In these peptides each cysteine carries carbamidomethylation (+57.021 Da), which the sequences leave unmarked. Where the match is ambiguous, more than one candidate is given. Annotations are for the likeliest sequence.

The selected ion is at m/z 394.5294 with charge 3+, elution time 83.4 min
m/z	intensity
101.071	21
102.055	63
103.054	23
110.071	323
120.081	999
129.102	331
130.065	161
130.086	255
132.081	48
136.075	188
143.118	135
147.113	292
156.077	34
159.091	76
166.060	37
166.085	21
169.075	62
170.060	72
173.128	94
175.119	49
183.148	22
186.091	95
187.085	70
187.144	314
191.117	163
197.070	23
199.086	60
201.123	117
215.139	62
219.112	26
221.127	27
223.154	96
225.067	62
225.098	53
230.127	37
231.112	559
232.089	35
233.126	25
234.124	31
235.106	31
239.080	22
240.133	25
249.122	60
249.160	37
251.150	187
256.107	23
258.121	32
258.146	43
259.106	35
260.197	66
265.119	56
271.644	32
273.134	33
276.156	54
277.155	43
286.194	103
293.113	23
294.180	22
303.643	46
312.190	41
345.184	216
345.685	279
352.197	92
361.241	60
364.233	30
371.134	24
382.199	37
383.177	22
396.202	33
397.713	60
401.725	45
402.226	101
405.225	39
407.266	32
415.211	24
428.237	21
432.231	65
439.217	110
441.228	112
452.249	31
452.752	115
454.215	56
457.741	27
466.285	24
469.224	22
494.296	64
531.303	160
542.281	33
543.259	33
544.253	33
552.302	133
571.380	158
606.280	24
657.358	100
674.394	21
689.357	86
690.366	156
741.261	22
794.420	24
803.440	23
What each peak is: 147.113 y1 | 260.197 y2 | 407.266 y3 | 494.296 y4 | 657.358 y5 | 794.420 y6 | 397.713 y6++ | 441.228 y7++ | 129.102 y1-H2O | 130.086 y1-NH3 | 371.134 b3-NH3 | 273.134 a2 | 110.071 imm H | 120.081 imm F | 136.075 imm Y | 159.091 imm W
Sequence: NWSHYSFLK (99%)
Modifications: none; Monoisotopic mass: 1180.5665 Da; Precursor error: -0.1 ppm; Explained intensity: 33%; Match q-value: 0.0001; Protein: Phosphatidate cytidylyltransferase, mitochondrial (Tamm41, Q3TUH1); Position in protein: 69-77; Precursor neutral mass: 1180.566 Da

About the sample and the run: Sample species: Mus musculus. Recorded for this sample: genotype: wild type; material: spleen; extract: integral membrane fraction (carbonate-extracted); time: adult. Proteins were subjected to digestion with trypsin.